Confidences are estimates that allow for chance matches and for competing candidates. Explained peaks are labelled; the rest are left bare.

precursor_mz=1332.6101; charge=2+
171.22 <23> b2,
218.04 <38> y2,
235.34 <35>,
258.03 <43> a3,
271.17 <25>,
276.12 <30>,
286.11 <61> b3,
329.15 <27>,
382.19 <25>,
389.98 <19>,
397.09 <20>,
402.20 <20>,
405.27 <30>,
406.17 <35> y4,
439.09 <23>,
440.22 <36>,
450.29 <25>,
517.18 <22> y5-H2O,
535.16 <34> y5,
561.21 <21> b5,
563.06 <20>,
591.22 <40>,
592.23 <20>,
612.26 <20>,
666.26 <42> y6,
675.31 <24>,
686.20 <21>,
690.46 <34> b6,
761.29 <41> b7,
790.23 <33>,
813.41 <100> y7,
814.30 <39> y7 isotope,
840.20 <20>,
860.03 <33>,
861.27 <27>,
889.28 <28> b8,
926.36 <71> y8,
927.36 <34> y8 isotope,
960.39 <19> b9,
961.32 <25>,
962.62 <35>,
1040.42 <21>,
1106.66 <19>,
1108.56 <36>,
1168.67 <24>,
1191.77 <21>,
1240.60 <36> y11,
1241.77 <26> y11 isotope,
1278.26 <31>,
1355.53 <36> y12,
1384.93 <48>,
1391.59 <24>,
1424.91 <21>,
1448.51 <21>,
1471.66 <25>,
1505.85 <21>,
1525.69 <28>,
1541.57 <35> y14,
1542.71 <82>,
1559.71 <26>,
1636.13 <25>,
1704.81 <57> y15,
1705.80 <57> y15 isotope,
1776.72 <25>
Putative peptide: AVDFQEAQAYADDNSLLFMETSAK
Estimated confidence: confident
Lower-ranked matches: none
Calculated mass: 2663.2061 Da
Share of listed intensity explained: 45%
Bond coverage: 16 of 23
Neutral mass: 2663.206 Da

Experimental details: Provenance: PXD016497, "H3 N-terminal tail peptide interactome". The biological material was derived from Xenopus laevis. Experimental condition: material: egg extract; extract: biotinylated H3.3 N-terminal tail peptide pull-down, streptavidin beads. Digestion: trypsin. Data were collected with HCD fragmentation on Orbitrap Fusion. Expect fragment mass errors of up to 0.5 m/z.